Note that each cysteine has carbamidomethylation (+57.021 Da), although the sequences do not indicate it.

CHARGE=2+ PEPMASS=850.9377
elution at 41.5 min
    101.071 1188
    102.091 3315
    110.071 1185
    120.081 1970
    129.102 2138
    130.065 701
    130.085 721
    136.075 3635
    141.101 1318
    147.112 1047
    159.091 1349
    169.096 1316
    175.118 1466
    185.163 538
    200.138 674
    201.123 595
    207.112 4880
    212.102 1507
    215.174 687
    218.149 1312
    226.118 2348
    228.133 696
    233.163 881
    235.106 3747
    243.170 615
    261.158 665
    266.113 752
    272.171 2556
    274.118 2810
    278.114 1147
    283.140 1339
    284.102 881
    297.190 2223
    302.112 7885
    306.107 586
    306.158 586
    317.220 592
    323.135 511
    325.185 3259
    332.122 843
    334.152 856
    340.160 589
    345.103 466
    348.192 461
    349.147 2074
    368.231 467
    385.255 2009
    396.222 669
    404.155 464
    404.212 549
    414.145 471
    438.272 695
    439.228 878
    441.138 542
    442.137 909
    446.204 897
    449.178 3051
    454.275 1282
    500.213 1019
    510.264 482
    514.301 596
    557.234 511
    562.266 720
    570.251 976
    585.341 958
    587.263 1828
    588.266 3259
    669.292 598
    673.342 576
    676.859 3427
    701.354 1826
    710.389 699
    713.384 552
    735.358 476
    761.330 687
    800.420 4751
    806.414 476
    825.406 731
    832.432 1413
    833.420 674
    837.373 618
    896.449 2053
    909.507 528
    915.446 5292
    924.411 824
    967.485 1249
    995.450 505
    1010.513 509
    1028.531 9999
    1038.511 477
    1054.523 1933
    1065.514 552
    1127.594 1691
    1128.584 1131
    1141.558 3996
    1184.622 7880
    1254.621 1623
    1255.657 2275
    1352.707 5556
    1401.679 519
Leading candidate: AYNPAGVLDSQAELPR
Certainty: 50%
Other possibilities: AYNPAGVIDSQAELPR - 50%
The sequence fits with Ile and with Leu.
Fragment annotation (best match):
- Imm-Q, 101.07
- Imm-Y, 136.08
- internal PA-CO, 141.10
- internal PA, 169.10
- y1, 175.12
- a2, 207.11
- internal NP, 212.10
- internal PAG, 226.12
- internal AGV, 228.13
- b2, 235.11
- y2, 272.17
- internal YN, 278.11
- internal NPA, 283.14
- internal PAGV, 325.19
- b3-NH3, 332.12
- internal NPAG, 340.16
- b3, 349.15
- y3-NH3, 368.23
- y3, 385.26
- b4, 446.20
- b5-NH3, 500.21
- y4, 514.30
- b6-NH3, 557.23
- y5, 585.34
- y13^2, 676.86
- y6, 713.38
- y7, 800.42
- y15-H2O^2, 806.41
- y8, 915.45
- y9-H2O, 1010.51
- y9, 1028.53
- y10, 1127.59
- y11, 1184.62
- y12, 1255.66
- y13, 1352.71

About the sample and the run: Protease used: trypsin. The instrument was Q Exactive HF-X.